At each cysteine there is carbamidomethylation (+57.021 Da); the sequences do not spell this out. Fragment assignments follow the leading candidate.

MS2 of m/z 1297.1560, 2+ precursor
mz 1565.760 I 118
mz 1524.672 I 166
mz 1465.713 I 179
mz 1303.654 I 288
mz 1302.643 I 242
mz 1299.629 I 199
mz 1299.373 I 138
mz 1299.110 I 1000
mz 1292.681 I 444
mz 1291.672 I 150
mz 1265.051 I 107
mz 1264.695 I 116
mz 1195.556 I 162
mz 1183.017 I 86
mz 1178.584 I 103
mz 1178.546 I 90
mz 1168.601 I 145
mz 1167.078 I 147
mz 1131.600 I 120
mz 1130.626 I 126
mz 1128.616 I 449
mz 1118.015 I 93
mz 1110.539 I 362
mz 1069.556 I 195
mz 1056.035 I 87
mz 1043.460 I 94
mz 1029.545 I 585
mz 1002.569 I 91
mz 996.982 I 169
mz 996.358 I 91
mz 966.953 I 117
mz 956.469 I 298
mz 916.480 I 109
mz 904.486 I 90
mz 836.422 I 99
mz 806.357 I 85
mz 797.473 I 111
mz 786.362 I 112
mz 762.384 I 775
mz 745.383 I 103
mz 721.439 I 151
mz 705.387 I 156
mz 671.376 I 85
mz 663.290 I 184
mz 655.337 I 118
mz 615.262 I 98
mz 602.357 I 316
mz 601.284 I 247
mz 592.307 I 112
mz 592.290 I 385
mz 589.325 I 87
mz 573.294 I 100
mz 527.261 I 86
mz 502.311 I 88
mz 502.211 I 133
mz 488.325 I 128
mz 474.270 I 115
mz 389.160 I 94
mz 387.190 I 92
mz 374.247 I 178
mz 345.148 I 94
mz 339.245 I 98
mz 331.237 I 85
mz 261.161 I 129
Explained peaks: 1302.643: y12; 1465.713: y13 +Y; 916.480: y17(2+); 1110.539: y20(2+) +IDC; 1167.078: y21(2+) +L; 261.161: b2 +IF; 374.247: b3 +L; 602.357: b5 +ID; 762.384: b6 +C; 1029.545: b9 +PGI; 1128.616: b10 +V; 1291.672: b11 +Y; 1303.654: y12 13C
Interpretation: IFLIDCPGIVYPAEDSESDIVLK
Probability: 90%
Modifications: only the fixed ones
Elemental formula: C118H185N25O38S
Error: -2.3 ppm
Matched intensity: 34%
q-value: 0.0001
From protein: Nucleolar GTP-binding protein 2 (EDS130_LOCUS4555, A0A815V639)
Protein positions: 373-395
Observed mass: 2592.297 Da
Probable co-eluting peptide: AEVSDVANAVLDNADCIMLSGETAK/2 at m/z 1297.11, with 387.190: b4; 601.284: b6; 786.362: b8; 836.422: y8; 956.469: b10; 1069.556: b11; 1524.672: y14

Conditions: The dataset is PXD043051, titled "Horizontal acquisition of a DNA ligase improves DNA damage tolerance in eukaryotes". Origin (species): Adineta vaga. Recorded for this sample: material: whole animal soluble protein extract. Digestion: trypsin. The experiment used timsTOF Pro as its mass spectrometer.